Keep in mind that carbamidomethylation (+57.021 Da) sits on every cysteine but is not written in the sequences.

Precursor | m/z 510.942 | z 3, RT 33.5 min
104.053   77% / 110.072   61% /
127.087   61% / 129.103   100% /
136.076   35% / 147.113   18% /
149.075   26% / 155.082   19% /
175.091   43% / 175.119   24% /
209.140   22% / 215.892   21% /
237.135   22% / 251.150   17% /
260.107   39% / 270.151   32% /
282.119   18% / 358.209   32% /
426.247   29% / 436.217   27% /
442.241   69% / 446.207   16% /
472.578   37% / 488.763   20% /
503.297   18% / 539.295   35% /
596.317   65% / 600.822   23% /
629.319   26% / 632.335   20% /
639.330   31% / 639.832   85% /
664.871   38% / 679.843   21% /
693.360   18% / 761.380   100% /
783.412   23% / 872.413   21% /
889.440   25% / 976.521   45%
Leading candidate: AMKDIHYSVKPNK (0.90)
Modifications: none
Theoretical neutral mass: 1529.8024 Da
Explained intensity: 30%
Protein match: Ribosome maturation protein SBDS (Sbds, P70122)
Residues: 136-148
Species: Mus musculus
Explained peaks: y1 147.113; y3 358.209; y10++ 600.822; y11++ 664.871; b4 446.207; y1-H2O 129.103; a2 175.091; immonium M 104.053; immonium H 110.072; immonium Y 136.076

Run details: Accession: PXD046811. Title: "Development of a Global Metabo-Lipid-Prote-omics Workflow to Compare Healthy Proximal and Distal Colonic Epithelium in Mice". Species of origin: Mus musculus. The sample: genotype: wild type; health: healthy. Enzyme: trypsin. MS/MS on Q Exactive HF-X, fragmentation by HCD.